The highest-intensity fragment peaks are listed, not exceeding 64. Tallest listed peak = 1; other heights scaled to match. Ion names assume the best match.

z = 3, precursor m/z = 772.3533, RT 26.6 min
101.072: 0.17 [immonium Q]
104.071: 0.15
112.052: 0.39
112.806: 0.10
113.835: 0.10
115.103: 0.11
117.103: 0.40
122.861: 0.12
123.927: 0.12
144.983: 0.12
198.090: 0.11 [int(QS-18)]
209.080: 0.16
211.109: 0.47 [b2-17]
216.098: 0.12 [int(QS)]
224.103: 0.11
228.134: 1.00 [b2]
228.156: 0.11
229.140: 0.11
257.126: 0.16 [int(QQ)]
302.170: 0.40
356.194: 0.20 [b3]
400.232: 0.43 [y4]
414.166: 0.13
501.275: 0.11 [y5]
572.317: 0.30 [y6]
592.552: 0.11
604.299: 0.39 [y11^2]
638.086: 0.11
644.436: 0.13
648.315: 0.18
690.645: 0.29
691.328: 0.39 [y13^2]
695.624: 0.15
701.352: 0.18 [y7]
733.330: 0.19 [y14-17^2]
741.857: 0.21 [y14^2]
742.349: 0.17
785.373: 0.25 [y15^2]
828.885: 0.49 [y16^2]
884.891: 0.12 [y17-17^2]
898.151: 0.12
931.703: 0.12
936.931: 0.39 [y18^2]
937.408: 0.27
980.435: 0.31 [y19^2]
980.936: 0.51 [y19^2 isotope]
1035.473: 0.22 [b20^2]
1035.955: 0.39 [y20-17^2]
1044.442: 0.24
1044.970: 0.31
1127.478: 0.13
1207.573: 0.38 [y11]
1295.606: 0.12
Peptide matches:
#1 VQQSSESSTSSPSQH[Carbamidomethyl]EATPGAR: 0.70
Precursor neutral mass: 2314.038 Da

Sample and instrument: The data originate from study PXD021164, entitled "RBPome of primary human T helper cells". The material is from Homo sapiens. Conditions of this sample: material: CD4+ T helper cells (TH0 culture); treatment: UV crosslinking; extract: oligo-dT RNA interactome capture eluate, RNase treated. Digestion protease: trypsin. Acquisition: HCD on Q Exactive HF.